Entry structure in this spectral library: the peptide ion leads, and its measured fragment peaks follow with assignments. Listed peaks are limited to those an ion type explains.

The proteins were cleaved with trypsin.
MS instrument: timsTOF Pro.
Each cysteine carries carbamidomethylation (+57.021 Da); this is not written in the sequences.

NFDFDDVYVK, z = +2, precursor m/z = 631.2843
262.112,"11" (b2);360.116,"10" (b3-17);377.138,"14" (b3);409.246,"27" (y3);
493.152,"22" (int. DFDD);508.309,"20" (y4);623.332,"54" (y5);736.243,"12" (b6-18);
738.359,"34" (y6);754.260,"16" (b6);885.426,"75" (y7);1000.454,"100" (y8);
1147.519,"12" (y9)
How sure: firm, 99%

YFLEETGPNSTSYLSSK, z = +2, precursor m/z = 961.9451
321.178,"44" (y3);434.260,"19" (y4);553.260,"24" (b4);597.319,"30" (y5);
682.295,"40" (b5);783.346,"86" (b6);785.401,"31" (y7);806.880,"87" (y15^2+);
840.367,"18" (b7);952.946,"29" (prec-18^2+);953.434,"100" (prec-17^2+);1083.536,"31" (y10);
1140.542,"83" (y11);1241.587,"56" (y12);1370.638,"33" (y13)
How sure: firm, 99%

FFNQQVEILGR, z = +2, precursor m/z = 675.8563
267.145,"14" (a2);295.140,"10" (b2);345.221,"8" (y3);409.180,"14" (b3);
458.304,"23" (y4);519.229,"7" (b4-18);537.240,"22" (b4);569.333,"9" (y5-18);
587.343,"84" (y5);648.272,"19" (b5-17);665.293,"23" (b5);686.413,"75" (y6);
796.450,"9" (y7-18);797.443,"30" (y7-17);814.471,"100" (y7);942.529,"39" (y8);
1039.545,"8" (y9-17);1056.567,"41" (y9)
How sure: firm, 99%